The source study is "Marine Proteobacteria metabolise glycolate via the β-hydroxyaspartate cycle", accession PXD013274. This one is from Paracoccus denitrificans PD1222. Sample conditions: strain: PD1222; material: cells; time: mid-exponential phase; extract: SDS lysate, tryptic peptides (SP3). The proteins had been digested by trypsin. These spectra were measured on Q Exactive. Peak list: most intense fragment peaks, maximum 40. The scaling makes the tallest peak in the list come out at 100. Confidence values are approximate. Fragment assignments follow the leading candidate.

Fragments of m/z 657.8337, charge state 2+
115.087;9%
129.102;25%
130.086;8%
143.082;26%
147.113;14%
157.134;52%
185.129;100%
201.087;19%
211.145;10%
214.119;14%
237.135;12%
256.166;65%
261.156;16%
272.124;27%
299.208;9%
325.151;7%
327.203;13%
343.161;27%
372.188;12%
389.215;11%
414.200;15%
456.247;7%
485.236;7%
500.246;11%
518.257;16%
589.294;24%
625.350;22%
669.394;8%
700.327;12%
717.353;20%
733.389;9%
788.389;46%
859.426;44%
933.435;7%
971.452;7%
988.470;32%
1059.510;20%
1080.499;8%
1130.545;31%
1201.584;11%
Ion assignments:
m/z 147.113: y1 +K
m/z 261.156: y2 +N
m/z 389.215: y3 +Q
m/z 518.257: y4 +E
m/z 589.294: y5 +A
m/z 717.353: y6 +Q
m/z 788.389: y7 +A
m/z 859.426: y8 +A
m/z 988.470: y9 +E
m/z 1059.510: y10 +A
m/z 1130.545: y11 +A
m/z 1201.584: y12 +A
m/z 185.129: b2 +IA
m/z 256.166: b3 +A
m/z 327.203: b4 +A
m/z 456.247: b5 +E
m/z 129.102: y1-H2O
m/z 130.086: y1-NH3
m/z 372.188: y3-NH3
m/z 500.246: y4-H2O
m/z 700.327: y6-NH3
m/z 971.452: y9-NH3
m/z 157.134: a2
m/z 299.208: a4
m/z 115.087: int. AA-CO
m/z 143.082: int. AA
m/z 201.087: int. AE
m/z 214.119: int. AAA
m/z 272.124: int. AAE
m/z 343.161: int. AAAE
Ranking:
1. IAAAEAAQAEQNK (99%)
Mods: none
Precursor error: -3.6 ppm
Explained intensity: 88%
Cleavages seen: 12 of 12
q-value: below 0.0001
Organism: Paracoccus denitrificans
Precursor neutral mass: 1313.653 Da
Order not shown by the fragments: none